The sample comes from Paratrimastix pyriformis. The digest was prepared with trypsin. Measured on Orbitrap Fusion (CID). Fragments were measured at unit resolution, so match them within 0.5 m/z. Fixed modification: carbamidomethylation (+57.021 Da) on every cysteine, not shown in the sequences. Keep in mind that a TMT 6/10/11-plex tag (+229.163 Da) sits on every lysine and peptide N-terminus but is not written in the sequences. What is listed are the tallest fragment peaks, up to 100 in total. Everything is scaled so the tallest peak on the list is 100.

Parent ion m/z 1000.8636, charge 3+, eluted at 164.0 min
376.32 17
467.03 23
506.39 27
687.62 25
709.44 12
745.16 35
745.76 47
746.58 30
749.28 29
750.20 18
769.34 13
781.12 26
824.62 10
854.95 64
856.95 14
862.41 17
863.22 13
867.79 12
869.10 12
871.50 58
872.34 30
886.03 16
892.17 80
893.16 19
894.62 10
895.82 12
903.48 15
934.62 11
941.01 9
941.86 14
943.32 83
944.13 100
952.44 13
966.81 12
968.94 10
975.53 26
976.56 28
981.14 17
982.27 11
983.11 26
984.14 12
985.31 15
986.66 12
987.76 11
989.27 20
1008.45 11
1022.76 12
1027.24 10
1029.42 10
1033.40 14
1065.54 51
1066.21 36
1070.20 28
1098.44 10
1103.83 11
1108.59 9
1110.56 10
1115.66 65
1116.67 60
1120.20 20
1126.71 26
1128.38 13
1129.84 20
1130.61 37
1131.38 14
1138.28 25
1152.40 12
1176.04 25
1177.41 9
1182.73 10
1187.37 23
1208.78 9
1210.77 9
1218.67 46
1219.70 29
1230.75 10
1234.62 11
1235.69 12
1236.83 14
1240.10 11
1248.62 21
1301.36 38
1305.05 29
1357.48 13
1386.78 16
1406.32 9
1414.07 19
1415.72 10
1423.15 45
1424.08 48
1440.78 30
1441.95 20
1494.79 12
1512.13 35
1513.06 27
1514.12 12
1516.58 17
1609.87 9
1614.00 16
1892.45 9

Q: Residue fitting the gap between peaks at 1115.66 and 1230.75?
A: gap=115.09; residue=aspartate (D); residue mass=115.03

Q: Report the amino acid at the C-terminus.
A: Arginine [R].

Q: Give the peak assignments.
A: 506.39 (b2) | 781.12 (b12++) | 862.41 (b5) | 871.50 (y7) | 872.34 (y7 iso1) | 886.03 (b14++) | 892.17 (y15++) | 934.62 (b15-H2O++) | 943.32 (b15++) | 975.53 (b6) | 985.31 (y17++) | 986.66 (y8) | 1065.54 (b17++) | 1070.20 (y19++) | 1115.66 (y9) | 1126.71 (y20++) | 1218.67 (b9) | 1219.70 (b9 iso1) | 1230.75 (y10) | 1248.62 (y22++) | 1357.48 (b22++) | 1414.07 (b23++) | 1440.78 (y12) | 1441.95 (y12 iso1) | 1494.79 (y13-NH3)

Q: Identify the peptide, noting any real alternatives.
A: YLNELLGADRDAPLDEDELVELLR
How sure: 99%

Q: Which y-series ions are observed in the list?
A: y7, y8, y9, y10, y12, y15, y17, y19, y20 and y22.